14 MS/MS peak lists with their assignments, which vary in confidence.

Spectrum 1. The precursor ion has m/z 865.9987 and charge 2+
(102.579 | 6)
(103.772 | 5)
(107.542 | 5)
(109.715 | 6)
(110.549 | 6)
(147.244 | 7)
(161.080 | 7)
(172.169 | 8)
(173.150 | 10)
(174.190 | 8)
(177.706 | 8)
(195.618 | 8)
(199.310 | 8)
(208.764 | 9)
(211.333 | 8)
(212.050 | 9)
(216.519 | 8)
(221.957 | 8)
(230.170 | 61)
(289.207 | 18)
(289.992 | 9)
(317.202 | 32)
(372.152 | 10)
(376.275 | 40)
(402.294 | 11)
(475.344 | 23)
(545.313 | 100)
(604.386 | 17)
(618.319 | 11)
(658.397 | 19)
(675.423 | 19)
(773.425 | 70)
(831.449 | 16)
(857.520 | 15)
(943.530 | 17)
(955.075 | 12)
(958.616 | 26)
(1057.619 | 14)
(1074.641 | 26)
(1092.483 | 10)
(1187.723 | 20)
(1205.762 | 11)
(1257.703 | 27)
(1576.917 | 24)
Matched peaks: none
Likeliest peptide: no confident match

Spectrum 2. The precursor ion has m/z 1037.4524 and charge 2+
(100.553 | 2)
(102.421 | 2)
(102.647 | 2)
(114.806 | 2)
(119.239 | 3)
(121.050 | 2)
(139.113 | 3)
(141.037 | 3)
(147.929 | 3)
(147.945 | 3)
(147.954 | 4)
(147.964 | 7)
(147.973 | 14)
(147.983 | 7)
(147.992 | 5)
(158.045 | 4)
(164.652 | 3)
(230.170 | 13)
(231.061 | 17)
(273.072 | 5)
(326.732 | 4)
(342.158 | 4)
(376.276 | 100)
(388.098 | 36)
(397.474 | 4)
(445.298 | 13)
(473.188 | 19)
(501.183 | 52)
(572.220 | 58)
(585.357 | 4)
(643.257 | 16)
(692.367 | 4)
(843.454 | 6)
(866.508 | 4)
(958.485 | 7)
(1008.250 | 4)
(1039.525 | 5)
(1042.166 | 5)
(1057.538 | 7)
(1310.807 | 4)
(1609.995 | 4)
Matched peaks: none
Likeliest peptide: unknown

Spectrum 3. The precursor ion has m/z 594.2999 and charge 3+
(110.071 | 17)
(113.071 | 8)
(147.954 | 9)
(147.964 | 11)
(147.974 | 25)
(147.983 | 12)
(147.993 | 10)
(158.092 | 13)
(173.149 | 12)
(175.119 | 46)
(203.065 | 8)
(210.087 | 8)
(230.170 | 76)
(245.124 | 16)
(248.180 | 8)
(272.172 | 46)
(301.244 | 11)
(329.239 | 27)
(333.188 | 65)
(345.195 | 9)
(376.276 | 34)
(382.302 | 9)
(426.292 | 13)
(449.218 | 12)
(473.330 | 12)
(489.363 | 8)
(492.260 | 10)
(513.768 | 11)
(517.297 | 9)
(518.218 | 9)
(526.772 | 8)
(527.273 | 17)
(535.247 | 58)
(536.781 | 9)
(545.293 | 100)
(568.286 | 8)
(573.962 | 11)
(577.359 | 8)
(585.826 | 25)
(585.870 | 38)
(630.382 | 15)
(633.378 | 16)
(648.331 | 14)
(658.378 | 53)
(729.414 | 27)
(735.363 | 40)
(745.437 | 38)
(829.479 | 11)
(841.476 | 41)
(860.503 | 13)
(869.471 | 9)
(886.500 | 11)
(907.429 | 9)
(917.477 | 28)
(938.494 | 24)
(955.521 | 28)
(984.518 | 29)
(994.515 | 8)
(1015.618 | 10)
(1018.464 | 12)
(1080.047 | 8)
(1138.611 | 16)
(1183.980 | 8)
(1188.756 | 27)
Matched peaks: none
Likeliest peptide: no reliable match

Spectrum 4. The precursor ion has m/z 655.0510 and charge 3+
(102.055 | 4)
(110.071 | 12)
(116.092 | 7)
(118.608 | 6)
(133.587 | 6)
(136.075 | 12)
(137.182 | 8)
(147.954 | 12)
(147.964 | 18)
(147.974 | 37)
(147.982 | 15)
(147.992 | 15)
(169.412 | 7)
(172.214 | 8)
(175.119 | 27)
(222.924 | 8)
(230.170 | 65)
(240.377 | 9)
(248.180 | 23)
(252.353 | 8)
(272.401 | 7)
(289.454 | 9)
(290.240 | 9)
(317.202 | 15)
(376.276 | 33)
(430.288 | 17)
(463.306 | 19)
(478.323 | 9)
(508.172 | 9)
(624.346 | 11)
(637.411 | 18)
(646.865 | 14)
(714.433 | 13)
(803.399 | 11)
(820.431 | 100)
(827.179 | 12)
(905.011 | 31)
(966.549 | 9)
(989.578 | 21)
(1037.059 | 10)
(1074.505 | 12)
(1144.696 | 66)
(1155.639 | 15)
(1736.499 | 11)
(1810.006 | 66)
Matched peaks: none
Likeliest peptide: unassigned

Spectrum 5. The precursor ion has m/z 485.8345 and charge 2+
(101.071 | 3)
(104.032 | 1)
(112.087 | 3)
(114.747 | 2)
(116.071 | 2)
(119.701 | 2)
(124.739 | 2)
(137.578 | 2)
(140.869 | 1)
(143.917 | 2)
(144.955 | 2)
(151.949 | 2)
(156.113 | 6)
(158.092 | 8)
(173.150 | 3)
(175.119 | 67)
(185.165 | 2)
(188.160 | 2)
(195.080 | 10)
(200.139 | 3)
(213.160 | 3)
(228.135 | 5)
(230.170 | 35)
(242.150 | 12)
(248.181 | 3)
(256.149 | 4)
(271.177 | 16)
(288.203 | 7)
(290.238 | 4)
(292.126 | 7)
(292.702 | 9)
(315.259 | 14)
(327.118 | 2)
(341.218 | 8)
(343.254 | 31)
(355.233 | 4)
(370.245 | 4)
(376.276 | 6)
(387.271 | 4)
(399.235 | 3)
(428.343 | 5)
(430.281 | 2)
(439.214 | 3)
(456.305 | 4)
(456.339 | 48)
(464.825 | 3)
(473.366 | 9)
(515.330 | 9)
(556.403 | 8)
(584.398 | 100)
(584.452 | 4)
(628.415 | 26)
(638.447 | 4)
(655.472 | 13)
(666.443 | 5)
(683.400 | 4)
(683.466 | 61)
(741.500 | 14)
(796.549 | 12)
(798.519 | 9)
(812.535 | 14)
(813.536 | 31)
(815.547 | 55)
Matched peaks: none
Likeliest peptide: not identified

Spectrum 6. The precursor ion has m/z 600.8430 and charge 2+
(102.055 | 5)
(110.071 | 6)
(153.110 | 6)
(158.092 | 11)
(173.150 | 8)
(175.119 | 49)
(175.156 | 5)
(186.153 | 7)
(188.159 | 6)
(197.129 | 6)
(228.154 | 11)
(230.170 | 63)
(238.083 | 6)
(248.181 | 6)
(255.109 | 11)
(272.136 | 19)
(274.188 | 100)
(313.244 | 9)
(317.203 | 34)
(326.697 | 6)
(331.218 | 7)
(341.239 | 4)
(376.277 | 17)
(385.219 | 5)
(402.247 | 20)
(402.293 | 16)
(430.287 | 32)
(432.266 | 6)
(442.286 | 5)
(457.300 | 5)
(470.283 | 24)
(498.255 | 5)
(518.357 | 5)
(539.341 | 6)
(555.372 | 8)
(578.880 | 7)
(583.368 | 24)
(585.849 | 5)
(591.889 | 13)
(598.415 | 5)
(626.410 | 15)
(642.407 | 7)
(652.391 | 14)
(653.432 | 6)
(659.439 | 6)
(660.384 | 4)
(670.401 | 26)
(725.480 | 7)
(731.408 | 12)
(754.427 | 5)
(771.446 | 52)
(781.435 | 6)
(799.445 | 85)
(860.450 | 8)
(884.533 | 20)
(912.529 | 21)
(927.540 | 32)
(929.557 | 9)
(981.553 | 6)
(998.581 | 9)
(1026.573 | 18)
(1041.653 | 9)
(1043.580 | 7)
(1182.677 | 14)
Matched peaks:
y1: 175.12
y2: 274.19
y3: 402.25
b1: 331.22
b4: 670.40
b5: 799.45
b7: 1026.57
y1-NH3: 158.09
y3-NH3: 385.22
b4-H2O: 652.39
b5-H2O: 781.44
a4: 642.41
a5: 771.45
imm E: 102.06
whole tag: 230.17
Likeliest peptide: (+229.16)-TIPEEQVR
Estimated probability: 55%
Also possible: none close

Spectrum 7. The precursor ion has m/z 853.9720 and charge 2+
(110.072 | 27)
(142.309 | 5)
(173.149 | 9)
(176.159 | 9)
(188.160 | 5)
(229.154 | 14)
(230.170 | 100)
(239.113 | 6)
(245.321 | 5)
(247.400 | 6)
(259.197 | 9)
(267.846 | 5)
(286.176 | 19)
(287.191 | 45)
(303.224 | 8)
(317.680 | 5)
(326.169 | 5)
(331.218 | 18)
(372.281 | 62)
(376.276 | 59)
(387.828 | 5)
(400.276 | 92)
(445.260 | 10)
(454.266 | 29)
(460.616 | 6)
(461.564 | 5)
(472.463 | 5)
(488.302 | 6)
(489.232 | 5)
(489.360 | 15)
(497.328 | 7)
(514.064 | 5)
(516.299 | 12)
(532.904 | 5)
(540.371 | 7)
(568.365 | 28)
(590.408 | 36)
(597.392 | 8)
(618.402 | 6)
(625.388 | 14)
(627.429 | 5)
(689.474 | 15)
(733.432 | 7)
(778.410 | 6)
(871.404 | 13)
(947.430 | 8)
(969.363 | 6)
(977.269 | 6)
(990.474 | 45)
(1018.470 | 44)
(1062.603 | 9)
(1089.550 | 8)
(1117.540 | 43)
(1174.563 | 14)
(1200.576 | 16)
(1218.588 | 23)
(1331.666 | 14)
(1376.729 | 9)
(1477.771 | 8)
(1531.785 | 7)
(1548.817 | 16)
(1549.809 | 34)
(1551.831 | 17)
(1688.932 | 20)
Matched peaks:
y1: 376.28
y2: 489.36
y3: 618.40
y4: 733.43
y9: 1376.73
b1: 331.22
b7: 1089.55
b8: 1218.59
b9: 1331.67
b8-H2O: 1200.58
a1: 303.22
whole tag: 230.17
Likeliest peptide: (+229.16)-TWQEISDEIK(+229.16)
Estimated probability: 85%
Also possible: none close
Formula: C71[13C]8H125N15[15N]2O24 | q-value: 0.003

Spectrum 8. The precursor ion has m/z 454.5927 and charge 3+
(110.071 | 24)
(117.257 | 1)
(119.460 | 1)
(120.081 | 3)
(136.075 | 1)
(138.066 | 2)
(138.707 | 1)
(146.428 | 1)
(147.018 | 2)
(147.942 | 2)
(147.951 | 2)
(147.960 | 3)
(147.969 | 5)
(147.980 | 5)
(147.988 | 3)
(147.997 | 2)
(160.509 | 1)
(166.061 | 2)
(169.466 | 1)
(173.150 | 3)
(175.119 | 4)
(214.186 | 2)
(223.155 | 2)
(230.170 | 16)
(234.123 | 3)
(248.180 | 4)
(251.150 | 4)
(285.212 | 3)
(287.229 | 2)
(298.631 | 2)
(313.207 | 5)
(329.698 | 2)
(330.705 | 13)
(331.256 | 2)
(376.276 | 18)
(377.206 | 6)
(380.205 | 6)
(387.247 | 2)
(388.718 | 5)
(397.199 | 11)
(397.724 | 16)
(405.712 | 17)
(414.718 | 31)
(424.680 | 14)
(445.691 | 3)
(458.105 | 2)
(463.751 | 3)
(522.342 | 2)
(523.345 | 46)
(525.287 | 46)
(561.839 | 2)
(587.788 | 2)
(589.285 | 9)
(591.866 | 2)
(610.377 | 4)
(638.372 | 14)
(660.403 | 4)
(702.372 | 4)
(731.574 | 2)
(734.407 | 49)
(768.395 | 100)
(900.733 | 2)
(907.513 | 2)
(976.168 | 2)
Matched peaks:
y1: 376.28
y2: 523.35
y3: 660.40
y3 2+: 330.71
y4 2+: 387.25
b1: 377.21
b3: 589.29
b4: 702.37
b3-CH4SO: 525.29
b4-CH4SO: 638.37
imm H: 110.07
imm F: 120.08
whole tag: 230.17
Likeliest peptide: (+229.16)-M(+15.99)PDLHFK(+229.16)
Estimated probability: 70%
Also possible: none close

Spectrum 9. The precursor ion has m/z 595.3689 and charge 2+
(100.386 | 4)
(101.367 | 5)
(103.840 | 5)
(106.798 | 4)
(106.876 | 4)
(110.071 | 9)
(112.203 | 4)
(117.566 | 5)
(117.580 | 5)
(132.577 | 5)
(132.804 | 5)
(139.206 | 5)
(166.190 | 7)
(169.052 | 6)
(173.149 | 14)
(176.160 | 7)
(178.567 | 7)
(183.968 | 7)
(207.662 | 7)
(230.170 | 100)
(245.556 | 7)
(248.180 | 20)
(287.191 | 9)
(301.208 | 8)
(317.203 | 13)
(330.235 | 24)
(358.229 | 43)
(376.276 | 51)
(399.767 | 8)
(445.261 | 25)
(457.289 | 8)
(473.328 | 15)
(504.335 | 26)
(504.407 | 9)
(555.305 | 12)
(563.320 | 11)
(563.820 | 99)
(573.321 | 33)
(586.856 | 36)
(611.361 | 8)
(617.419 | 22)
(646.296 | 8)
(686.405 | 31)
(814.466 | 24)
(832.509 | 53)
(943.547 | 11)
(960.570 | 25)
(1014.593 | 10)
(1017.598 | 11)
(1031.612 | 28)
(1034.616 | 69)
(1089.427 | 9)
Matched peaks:
y1: 376.28
y2: 504.34
y3: 617.42
y5: 832.51
b1: 287.19
b2: 358.23
b3: 445.26
b4: 573.32
b5: 686.41
b6: 814.47
b4-H2O: 555.31
a2: 330.24
parent-NH3 2+: 586.86
whole tag: 230.17
Likeliest peptide: (+229.16)-GASQLQK(+229.16)
Estimated probability: 25%
Also possible: none close

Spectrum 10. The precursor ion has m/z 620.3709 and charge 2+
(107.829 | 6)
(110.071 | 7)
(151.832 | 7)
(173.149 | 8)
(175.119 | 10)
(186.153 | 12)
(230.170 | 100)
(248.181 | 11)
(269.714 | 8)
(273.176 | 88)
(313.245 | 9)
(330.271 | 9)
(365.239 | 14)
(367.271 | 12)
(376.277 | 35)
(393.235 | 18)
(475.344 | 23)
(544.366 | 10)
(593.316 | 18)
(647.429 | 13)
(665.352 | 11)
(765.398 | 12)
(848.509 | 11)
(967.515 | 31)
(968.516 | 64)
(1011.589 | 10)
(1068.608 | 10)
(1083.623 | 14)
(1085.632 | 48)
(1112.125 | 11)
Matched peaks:
y1: 376.28
y2: 475.34
y4: 647.43
b1: 393.24
b3: 593.32
b5: 765.40
a1: 365.24
whole tag: 230.17
Likeliest peptide: (+229.16)-YAEATVK(+229.16)
Estimated probability: 45%
Also possible: none close

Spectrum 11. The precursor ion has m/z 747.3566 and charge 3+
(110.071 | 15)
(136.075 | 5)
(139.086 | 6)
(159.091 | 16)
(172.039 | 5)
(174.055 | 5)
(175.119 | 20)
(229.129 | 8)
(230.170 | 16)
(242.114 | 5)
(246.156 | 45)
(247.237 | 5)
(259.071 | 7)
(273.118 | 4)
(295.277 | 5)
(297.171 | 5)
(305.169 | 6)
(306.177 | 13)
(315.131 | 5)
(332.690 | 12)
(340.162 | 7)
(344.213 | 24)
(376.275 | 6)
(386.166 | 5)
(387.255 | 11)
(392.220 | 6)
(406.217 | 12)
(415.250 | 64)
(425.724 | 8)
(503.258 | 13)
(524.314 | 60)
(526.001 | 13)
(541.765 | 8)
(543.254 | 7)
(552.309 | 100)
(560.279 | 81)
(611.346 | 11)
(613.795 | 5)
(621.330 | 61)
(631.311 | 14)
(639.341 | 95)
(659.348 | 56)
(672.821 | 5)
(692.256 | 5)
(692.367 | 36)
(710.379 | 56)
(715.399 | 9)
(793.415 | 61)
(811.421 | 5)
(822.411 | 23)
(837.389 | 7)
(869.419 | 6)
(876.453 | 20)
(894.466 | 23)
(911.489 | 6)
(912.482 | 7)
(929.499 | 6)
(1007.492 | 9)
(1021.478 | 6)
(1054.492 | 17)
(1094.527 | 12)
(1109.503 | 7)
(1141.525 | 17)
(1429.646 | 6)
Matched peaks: none
Likeliest peptide: unassigned

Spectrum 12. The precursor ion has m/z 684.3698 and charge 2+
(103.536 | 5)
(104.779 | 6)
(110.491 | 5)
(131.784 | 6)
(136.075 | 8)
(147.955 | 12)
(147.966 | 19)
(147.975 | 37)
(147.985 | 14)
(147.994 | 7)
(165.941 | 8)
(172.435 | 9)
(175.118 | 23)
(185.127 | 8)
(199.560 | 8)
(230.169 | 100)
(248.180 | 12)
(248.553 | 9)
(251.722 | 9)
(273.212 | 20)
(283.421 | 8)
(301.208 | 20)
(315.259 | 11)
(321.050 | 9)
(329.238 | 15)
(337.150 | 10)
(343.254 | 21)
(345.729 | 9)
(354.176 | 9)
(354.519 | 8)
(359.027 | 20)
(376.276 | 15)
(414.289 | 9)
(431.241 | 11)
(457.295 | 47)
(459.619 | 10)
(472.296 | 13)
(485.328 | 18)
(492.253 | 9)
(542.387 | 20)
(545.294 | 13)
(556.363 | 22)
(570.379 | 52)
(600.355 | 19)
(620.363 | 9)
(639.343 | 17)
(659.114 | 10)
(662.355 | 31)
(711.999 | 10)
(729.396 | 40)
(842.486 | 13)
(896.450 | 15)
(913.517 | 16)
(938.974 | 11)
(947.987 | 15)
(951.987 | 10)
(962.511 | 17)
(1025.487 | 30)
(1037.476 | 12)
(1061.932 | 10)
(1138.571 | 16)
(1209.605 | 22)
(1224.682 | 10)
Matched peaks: none
Likeliest peptide: unknown

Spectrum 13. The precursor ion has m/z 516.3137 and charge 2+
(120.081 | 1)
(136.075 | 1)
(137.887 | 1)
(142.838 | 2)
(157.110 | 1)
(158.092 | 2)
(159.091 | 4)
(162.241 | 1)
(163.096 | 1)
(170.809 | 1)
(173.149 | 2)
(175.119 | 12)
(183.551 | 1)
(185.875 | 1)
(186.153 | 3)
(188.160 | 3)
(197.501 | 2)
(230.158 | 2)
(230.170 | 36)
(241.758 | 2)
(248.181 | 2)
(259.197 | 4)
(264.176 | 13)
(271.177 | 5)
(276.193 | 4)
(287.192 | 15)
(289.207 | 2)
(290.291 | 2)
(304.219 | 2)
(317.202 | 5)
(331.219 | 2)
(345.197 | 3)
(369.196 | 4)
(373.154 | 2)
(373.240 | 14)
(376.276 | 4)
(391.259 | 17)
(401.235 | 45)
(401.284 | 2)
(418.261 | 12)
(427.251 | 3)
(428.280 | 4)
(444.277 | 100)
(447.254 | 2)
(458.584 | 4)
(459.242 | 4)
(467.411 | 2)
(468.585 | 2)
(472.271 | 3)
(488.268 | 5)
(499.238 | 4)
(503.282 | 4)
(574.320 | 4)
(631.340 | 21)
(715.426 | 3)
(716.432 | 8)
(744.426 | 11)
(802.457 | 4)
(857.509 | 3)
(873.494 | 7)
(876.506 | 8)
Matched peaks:
y1: 175.12
y3: 401.28
y6: 715.43
b1: 317.20
b2: 503.28
b3: 574.32
b4: 631.34
b5: 744.43
b6: 857.51
y1-H2O: 157.11
y1-NH3: 158.09
y2-NH3: 271.18
a1: 289.21
a5: 716.43
imm W: 159.09
whole tag: 230.17
Likeliest peptide: (+229.16)-SWAGLLR
Estimated probability: 65%
Also possible: none close

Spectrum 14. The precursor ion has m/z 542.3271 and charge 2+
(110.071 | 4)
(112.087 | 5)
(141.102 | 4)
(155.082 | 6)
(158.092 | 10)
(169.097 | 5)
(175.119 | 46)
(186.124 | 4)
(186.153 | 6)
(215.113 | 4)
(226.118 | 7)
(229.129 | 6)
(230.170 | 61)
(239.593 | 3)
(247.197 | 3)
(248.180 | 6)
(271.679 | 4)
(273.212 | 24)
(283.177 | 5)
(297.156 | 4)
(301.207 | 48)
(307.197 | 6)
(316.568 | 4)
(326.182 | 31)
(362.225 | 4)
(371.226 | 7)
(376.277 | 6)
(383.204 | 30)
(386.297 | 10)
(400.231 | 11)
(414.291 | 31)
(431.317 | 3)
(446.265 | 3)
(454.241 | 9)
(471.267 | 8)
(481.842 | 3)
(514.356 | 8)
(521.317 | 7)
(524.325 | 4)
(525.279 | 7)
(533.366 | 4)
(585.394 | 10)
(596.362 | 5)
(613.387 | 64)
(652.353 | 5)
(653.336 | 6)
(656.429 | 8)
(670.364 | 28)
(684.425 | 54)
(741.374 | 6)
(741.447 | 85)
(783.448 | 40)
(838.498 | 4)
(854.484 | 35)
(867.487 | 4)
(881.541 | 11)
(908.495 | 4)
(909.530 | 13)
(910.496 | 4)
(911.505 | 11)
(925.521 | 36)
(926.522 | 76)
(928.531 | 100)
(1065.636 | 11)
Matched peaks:
y1: 175.12
y4: 400.23
y5: 471.27
y7: 670.36
y8: 783.45
b1: 301.21
b2: 414.29
b4: 613.39
b5: 684.43
b6: 741.45
b7: 838.50
b8: 909.53
y1-NH3: 158.09
y2-NH3: 229.13
y3-NH3: 326.18
y4-NH3: 383.20
y5-NH3: 454.24
y6-NH3: 525.28
y7-NH3: 653.34
b4-NH3: 596.36
a1: 273.21
a2: 386.30
a3: 514.36
a4: 585.39
a5: 656.43
a8: 881.54
internal PA-CO: 141.10
internal GP: 155.08
internal PA: 169.10
internal AGP: 226.12
internal AAGP: 297.16
imm R-NH3: 112.09
whole tag: 230.17
Likeliest peptide: (+229.16)-ALQAAGPAR
Estimated probability: 90%
Also possible: none close
Formula: C44[13C]4H83N14[15N]O13

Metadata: Sample from Canis lupus familiaris. Digestion: trypsin. Tandem mass spectra were obtained on Orbitrap Fusion Lumos.